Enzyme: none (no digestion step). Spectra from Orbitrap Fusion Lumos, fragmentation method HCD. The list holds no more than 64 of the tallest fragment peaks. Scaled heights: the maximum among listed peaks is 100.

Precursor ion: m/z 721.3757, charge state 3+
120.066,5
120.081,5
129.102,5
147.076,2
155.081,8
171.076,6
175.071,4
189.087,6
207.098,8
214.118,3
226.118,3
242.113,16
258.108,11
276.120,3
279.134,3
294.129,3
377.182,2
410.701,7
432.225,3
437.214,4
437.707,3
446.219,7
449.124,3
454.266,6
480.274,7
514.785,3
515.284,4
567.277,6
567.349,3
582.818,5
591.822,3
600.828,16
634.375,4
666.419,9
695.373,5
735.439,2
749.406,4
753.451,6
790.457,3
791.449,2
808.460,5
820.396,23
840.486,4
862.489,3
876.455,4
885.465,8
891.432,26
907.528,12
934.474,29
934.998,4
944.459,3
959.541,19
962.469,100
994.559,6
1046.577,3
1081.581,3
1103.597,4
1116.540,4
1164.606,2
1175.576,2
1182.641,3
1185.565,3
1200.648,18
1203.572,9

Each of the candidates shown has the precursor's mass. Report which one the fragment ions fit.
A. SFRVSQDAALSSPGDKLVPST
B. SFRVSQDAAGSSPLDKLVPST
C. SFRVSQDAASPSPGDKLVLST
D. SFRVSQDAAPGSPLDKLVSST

(D)

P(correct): 99%
Annotation: 120.066 y1, 120.081 imm. F, 147.076 internal SS-CO, 155.081 internal PG, 175.071 internal SS, 189.087 y2-H2O, 207.098 y2, 226.118 internal APG, 242.113 internal PGS, 258.108 internal DAA, 276.120 y3-H2O, 294.129 y3, 410.701 b7++, 437.214 b8-H2O++, 437.707 b8-NH3++, 446.219 b8++, 454.266 internal PLDK, 480.274 y9++, 514.785 y10-H2O++, 567.277 internal PGSPLD, 567.349 internal PLDKL, 591.822 y12-H2O++, 600.828 y12++, 634.375 y6, 666.419 internal PLDKLV, 749.406 y7, 820.396 b7, 862.489 y8, 876.455 b17-H2O++, 885.465 b17++, 891.432 b8, 934.474 a9, 934.998 b18++, 944.459 b9-H2O, 959.541 y9, 962.469 b9, 1046.577 y10, 1103.597 y11, 1116.540 b11, 1175.576 a12, 1182.641 y12-H2O, 1185.565 b12-H2O, 1200.648 y12, 1203.572 b12